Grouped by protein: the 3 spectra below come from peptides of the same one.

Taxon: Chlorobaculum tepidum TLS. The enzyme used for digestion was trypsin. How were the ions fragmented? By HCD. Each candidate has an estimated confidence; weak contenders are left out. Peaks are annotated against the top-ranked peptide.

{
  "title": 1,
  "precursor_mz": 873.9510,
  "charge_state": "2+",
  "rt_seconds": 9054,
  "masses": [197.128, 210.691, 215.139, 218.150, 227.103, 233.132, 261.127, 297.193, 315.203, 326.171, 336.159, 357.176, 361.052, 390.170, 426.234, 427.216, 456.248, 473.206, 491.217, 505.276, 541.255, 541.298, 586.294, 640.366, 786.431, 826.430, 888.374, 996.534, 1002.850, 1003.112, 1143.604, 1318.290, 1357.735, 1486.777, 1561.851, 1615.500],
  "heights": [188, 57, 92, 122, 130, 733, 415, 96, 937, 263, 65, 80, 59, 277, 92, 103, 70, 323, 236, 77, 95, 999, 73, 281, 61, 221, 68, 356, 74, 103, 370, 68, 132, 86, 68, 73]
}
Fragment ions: y2 +AK 218.150; y3 +P 315.203; y5 +PE 541.298; y6 +V 640.366; y8 +AD 826.430; y10 +GI 996.534; y11 +F 1143.604; y13 +TL 1357.735; y14 +E 1486.777; b2 +M(+15.99)I 261.127; b3 +E 390.170; b4 +T 491.217; y3-H2O 297.193; y4-H2O 426.234; y4-NH3 427.216; b2-CH4SO 197.128; b3-CH4SO 326.171; b4-H2O 473.206; b5-H2O 586.294; a2 233.132; internal-TL 215.139; internal-PE 227.103; internal-GIAD 357.176
Peptide: M(+15.99)IETLFGIADVPEPAK - 99%

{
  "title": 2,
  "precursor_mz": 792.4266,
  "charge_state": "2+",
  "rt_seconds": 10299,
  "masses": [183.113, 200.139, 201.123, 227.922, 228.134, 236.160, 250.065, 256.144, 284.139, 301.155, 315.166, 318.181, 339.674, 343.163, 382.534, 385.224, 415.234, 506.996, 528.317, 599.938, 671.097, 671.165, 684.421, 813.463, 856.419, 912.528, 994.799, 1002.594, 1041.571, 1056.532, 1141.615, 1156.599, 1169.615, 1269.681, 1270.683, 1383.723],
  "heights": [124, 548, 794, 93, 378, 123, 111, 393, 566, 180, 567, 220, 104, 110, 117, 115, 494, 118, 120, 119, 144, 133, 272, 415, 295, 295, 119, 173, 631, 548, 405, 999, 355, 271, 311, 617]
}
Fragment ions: y2 +WL 318.181; y3 +P 415.234; y4 +L 528.317; y5 +R 684.421; y6 +E 813.463; y7 +V 912.528; y8 +E 1041.571; y9 +D 1156.599; y10 +L 1269.681; y11 +N 1383.723; b2 +TV 201.123; b3 +N 315.166; b9 1056.532; b10 +L 1169.615; b2-H2O 183.113; a10 1141.615; internal-NL-CO 200.139; internal-NL 228.134; internal-PW-CO 256.144; internal-PW 284.139; internal-NLD 343.163; y10 isotope 1270.683
Peptide: TVNLDEVERLPWL - 99%

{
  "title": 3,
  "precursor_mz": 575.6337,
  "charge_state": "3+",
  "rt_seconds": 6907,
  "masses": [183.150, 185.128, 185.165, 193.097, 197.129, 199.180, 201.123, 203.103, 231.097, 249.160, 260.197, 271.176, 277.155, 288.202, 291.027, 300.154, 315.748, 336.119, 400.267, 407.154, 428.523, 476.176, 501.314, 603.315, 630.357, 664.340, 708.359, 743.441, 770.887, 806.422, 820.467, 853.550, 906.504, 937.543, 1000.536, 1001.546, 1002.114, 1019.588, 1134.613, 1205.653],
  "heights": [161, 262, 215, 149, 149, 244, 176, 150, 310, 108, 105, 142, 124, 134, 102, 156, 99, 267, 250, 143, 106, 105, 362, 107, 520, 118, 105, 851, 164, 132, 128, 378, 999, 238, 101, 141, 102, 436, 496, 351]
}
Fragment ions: y3 +PKR 400.267; y4 +T 501.314; y5 +E 630.357; y6 +L 743.441; y7 +Y 906.504; y8 +L 1019.588; y9 +D 1134.613; y10 +A 1205.653; y13++ +DGY 770.887; b2 +AL 185.128; b3 +D 300.154; internal-ET-CO 203.103; internal-ET 231.097; internal-LY-CO 249.160; internal-LY 277.155; internal-DGY 336.119; internal-DGYA 407.154
Peptide: ALDGYADLYLETPKR - 99%

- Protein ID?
  DUF4292 domain-containing protein (CT1212, Q8KD43).

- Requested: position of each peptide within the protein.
  ALDGYADLYLETPKR (75-89), MIETLFGIADVPEPAK (161-176), TVNLDEVERLPWL (290-302).

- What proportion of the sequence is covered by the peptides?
  15%, that is 44 of 302 residues.